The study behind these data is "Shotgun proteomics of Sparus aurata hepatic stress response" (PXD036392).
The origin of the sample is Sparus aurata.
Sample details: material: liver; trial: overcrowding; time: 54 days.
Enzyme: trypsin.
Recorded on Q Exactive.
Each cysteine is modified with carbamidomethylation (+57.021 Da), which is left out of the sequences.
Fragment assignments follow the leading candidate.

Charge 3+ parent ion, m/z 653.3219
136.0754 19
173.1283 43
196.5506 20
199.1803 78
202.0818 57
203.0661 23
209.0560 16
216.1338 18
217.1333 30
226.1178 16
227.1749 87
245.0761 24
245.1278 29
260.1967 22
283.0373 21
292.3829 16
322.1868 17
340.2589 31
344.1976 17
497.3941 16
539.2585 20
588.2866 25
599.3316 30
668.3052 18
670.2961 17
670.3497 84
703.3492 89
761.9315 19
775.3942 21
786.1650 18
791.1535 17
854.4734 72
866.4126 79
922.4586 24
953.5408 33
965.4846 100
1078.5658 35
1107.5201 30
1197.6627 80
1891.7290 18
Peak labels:
670.3497 y6
1197.6627 y11
854.4734 y8
173.1283 a2
953.5408 y9
599.3316 y11 2+
260.1967 y2
322.1868 int. AIH
344.1976 int. PFV
Candidates:
#1 ISNSDEDPFVAIHADSKL | 0.90
Modifications: none
Molecular formula: C85H132N22O31
Precursor mass error: +0.5 ppm
Measured neutral mass: 1956.944 Da